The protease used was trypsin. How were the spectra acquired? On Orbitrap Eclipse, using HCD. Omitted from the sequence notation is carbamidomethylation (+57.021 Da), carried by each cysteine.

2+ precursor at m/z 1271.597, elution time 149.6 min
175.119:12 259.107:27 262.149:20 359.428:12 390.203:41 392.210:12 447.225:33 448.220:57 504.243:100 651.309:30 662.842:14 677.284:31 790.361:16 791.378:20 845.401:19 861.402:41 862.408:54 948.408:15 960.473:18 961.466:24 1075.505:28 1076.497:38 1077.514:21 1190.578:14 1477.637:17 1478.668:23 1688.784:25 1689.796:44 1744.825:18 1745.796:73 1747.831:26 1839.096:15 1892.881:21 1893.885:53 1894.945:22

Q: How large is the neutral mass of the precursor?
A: 2541.179 Da, where the mass equals 2 times (m/z − 1.00728).

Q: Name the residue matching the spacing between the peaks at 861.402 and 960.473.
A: Gap 99.071: valine (V), residue mass 99.068.

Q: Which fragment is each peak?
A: 175.119 -> y1, 259.107 -> b2-H2O, 262.149 -> y2, 390.203 -> b3, 447.225 -> b4, 448.220 -> y4, 504.243 -> b5, 651.309 -> b6, 677.284 -> y6, 790.361 -> y7, 861.402 -> y8, 960.473 -> y9, 1075.505 -> y10, 1477.637 -> y13, 1744.825 -> y16

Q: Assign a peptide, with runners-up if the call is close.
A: (+42.01)-SFLGGFFGPICEIDVALNDGESR
ID confidence: 99%

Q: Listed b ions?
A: b3, b4, b5 and b6.

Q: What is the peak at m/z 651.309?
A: For m/z 651.309, the assignment is b6: the first 6 residues (SFLGGF), charge 1+.